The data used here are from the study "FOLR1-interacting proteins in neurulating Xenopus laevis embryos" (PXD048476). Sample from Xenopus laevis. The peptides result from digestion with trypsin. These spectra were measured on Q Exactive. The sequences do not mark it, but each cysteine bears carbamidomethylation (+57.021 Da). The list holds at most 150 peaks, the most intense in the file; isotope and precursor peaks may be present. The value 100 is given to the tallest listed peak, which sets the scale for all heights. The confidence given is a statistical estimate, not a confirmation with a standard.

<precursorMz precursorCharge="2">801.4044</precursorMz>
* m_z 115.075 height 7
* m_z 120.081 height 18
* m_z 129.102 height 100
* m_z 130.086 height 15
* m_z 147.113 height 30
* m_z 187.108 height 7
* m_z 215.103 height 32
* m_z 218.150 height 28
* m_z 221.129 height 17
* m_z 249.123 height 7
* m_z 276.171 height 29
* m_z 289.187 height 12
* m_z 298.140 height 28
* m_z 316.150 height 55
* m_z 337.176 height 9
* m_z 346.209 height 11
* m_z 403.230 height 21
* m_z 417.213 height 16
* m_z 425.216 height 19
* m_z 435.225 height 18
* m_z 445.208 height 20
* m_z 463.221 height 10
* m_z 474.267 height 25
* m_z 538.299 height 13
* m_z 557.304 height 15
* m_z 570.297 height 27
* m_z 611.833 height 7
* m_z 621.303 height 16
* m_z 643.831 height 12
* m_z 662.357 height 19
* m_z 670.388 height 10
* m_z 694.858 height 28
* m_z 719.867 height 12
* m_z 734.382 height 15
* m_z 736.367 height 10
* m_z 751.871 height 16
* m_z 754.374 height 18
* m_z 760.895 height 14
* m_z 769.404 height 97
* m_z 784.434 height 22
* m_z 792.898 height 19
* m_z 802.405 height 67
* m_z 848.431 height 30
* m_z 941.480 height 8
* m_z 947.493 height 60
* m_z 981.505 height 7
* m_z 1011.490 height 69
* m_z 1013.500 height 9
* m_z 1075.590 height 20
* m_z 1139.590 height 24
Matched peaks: immonium F at 120.081; y1-H2O+ at 129.102; y1-NH3+ at 130.086; y1+ at 147.113; a2+ at 187.108; b2+ at 215.103; y2+ at 218.150; int(TF-CO) at 221.129; int(TF) at 249.123; int(FK) at 276.171; y3+ at 289.187; b3-H2O+ at 298.140; b3+ at 316.150; y4+ at 346.209; y5+ at 403.230; a4+ at 435.225; b4-H2O+ at 445.208; b4+ at 463.221; y6+ at 474.267; y11-CH4SO++ at 538.299; y7-CH4SO+ at 557.304; y11++ at 570.297; y12-CH4SO++ at 611.833; y7+ at 621.303; y12++ at 643.831; y8-CH4SO+ at 670.388; y14-CH4SO++ at 719.867; y8+ at 734.382; b6-H2O+ at 736.367; y14++ at 751.871; b6+ at 754.374; p-CH4SO++ at 769.404; y9-CH4SO+ at 784.434; p-NH3++ at 792.898; y9+ at 848.431; y10-CH4SO+ at 947.493; b8+ at 981.505; y10+ at 1011.490; y11-CH4SO+ at 1075.590; y11+ at 1139.590
Peptide call: VDTFKYNLM(+15.99)AGGAAK
Estimated confidence: 0.99
Other candidates: nothing close
Elemental formula: C71H112N18O22S | Calculated mass: 1600.7919 Da | Mass error: +1.4 ppm | Intensity explained: 84% | Cleavages seen: 14 of 14 | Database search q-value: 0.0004 | From protein: Vitellogenin-A1 (LOC108714181, A0A1L8GLM1) | Taxon: Xenopus laevis | Precursor neutral mass: 1600.794 Da | Stretches of unproven order: none